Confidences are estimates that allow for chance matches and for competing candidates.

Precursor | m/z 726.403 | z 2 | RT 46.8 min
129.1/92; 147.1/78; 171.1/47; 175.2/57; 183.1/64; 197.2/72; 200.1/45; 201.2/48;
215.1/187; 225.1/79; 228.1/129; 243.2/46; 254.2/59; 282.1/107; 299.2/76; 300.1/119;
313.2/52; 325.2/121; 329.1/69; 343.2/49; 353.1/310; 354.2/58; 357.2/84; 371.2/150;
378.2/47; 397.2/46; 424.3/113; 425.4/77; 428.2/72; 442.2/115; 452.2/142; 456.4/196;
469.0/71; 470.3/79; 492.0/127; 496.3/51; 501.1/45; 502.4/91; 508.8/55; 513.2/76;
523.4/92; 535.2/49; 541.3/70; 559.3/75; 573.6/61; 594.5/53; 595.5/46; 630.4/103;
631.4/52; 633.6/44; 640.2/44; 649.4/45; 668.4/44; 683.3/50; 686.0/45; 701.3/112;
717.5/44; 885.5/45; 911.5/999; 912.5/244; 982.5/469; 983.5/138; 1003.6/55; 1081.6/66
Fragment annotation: 175.2 = y1 +R, 559.3 = y5, 630.4 = y6 +A, 701.3 = y7 +A, 911.5 = y9 +PI, 456.4 = y9(2+), 982.5 = y10 +A, 492.0 = y10(2+), 1081.6 = y11 +V, 243.2 = b2 +EI, 300.1 = b3 +G, 371.2 = b4 +A, 470.3 = b5 +V, 228.1 = y2-H2O, 299.2 = y3-H2O, 428.2 = y4-NH3, 683.3 = y7-H2O, 225.1 = b2-H2O, 282.1 = b3-H2O, 353.1 = b4-H2O, 452.2 = b5-H2O, 523.4 = b6-H2O, 215.1 = a2, 343.2 = a4, 442.2 = a5, 717.5 = p-H2O(2+), 631.4 = y6 13C, 912.5 = y9 13C, 983.5 = y10 13C
Interpretation: EIGAVAPIAANQAAR (confidence 99%)
Theoretical neutral mass: 1450.7892 Da | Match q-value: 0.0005 | Source protein: protein adenylyltransferase (HKX05_10445, A0A7Y7QZN5) | Protein positions: 238-252 | Observed mass: 1450.791 Da | Stretches of unproven order: E1-I2, P7-I8, N11-A14

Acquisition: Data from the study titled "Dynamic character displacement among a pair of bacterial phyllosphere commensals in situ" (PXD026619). The study covers Rhizobium sp. Leaf68 and Sphingomonas sp. Leaf257. Proteins were cut into peptides with trypsin. Mass spectrometer Orbitrap Fusion, fragmentation HCD. Low-resolution MS/MS; allow 0.5 m/z on fragment masses.